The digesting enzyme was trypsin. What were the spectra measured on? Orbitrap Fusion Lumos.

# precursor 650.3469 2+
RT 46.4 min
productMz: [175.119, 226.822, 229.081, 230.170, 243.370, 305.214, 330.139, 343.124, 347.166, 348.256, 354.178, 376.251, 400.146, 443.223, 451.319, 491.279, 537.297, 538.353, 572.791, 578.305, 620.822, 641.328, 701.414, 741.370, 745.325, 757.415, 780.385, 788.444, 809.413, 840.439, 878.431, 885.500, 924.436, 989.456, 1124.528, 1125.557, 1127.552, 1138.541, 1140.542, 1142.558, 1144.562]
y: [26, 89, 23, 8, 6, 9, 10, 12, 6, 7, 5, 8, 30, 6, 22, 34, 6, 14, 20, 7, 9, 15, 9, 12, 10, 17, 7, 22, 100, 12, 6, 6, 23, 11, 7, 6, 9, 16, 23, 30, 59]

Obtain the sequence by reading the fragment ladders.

Since the precursor at m/z 650.3469 has charge 2+, its neutral mass is 1298.679 Da.

y series from the C-terminal end, starting value H2O + H+ (19.018):
y1 175.119: +156.101 = R
y3 347.166: +172.047 = a mass that would fit D + G
y? 809.413: +462.247 = a gap that this step does not resolve
y? 924.436: +115.023 = tentatively D
Remainder from the last y ion to MH+: 375.25 = A with the terminal +304.21

Reading from the N-terminal end, the b series starts at a proton (1.007):
b1 376.251: +375.244 = A with the terminal +304.21
b2 491.279: +115.028 = tentatively D
b3 578.305: +87.026 = S
b4 741.370: +163.065 = Y
b5 840.439: +99.069 = V
b? 1125.557: +285.118 = a gap that this step does not resolve
Last b ion to whole peptide (MH+, less water): 156.12 = R

Across the two ladders, b 840.439 to the complement of y 347.166: 113.09 = L/I

From these steps alone: (+304.21)-A[115.028 Da]SYVL[172.047 Da]R. Read L as L or I.

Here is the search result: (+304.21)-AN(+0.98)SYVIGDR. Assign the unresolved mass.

The gap of 115.028 is N(+0.98), calculated 115.027.
The gap of 172.047 is GD, calculated 172.048.
The whole peptide comes to 1298.679 Da, against 1298.679 measured.

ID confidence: 99%
Assigned peaks: 175.119 = y1, 305.214 = intact tag, 330.139 = y3-NH3, 347.166 = y3, 348.256 = a1, 376.251 = b1, 443.223 = y4-NH3, 491.279 = b2, 578.305 = b3, 741.370 = b4, 809.413 = y7, 840.439 = b5, 924.436 = y8, 1125.557 = b8